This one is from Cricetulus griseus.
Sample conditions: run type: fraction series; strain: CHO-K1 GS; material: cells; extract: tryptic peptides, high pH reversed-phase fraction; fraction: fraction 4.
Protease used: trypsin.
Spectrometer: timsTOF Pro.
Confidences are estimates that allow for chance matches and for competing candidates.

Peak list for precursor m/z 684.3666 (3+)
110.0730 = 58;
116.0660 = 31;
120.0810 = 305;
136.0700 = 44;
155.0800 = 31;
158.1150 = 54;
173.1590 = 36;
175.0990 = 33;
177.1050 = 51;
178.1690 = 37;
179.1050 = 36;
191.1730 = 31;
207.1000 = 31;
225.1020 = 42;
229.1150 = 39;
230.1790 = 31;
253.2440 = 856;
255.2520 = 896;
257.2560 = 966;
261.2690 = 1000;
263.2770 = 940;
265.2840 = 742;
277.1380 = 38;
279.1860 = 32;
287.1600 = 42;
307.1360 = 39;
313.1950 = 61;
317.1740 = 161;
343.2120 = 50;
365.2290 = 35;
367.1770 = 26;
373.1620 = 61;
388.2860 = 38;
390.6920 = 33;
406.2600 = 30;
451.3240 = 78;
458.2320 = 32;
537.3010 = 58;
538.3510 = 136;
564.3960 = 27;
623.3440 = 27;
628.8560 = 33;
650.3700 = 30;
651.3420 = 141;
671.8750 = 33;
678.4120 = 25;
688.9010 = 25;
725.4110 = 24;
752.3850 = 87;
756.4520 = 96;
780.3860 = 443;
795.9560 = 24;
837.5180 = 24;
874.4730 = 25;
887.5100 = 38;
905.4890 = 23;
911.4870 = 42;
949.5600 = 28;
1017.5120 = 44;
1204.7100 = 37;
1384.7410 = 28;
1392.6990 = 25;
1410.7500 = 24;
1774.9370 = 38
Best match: (+304.21)-TMNEPWTMAFSK(+304.21)
P(correct): 90%
Molecular formula: C80[13C]14H145N17[15N]4O25S2; Calculated mass: 2050.0513 Da; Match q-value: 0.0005; Protein: Cap-specific mRNA (nucleoside-2'-O-)-methyltransferase 1 (Cmtr1, G3HKE3); Location: 748-759; Organism: Cricetulus griseus; Stretches of unproven order: P5-M8
Fragment ions:
110.0730 = 58 (n/a);
116.0660 = 31 (n/a);
120.0810 = 305 (immonium F);
136.0700 = 44 (n/a);
155.0800 = 31 (n/a);
158.1150 = 54 (n/a);
173.1590 = 36 (n/a);
175.0990 = 33 (n/a);
177.1050 = 51 (n/a);
178.1690 = 37 (n/a);
179.1050 = 36 (n/a);
191.1730 = 31 (n/a);
207.1000 = 31 (n/a);
225.1020 = 42 (n/a);
229.1150 = 39 (n/a);
230.1790 = 31 (n/a);
253.2440 = 856 (n/a);
255.2520 = 896 (n/a);
257.2560 = 966 (n/a);
261.2690 = 1000 (n/a);
263.2770 = 940 (n/a);
265.2840 = 742 (n/a);
277.1380 = 38 (n/a);
279.1860 = 32 (n/a);
287.1600 = 42 (n/a);
307.1360 = 39 (n/a);
313.1950 = 61 (n/a);
317.1740 = 161 (n/a);
343.2120 = 50 (y3^2);
365.2290 = 35 (n/a);
367.1770 = 26 (n/a);
373.1620 = 61 (n/a);
388.2860 = 38 (n/a);
390.6920 = 33 (n/a);
406.2600 = 30 (b1);
451.3240 = 78 (y1);
458.2320 = 32 (n/a);
537.3010 = 58 (b2);
538.3510 = 136 (y2);
564.3960 = 27 (n/a);
623.3440 = 27 (a3);
628.8560 = 33 (n/a);
650.3700 = 30 (n/a);
651.3420 = 141 (b3);
671.8750 = 33 (n/a);
678.4120 = 25 (n/a);
688.9010 = 25 (n/a);
725.4110 = 24 (n/a);
752.3850 = 87 (n/a);
756.4520 = 96 (y4);
780.3860 = 443 (b4);
795.9560 = 24 (n/a);
837.5180 = 24 (n/a);
874.4730 = 25 (n/a);
887.5100 = 38 (n/a);
905.4890 = 23 (n/a);
911.4870 = 42 (n/a);
949.5600 = 28 (n/a);
1017.5120 = 44 (n/a);
1204.7100 = 37 (n/a);
1384.7410 = 28 (n/a);
1392.6990 = 25 (n/a);
1410.7500 = 24 (n/a);
1774.9370 = 38 (n/a)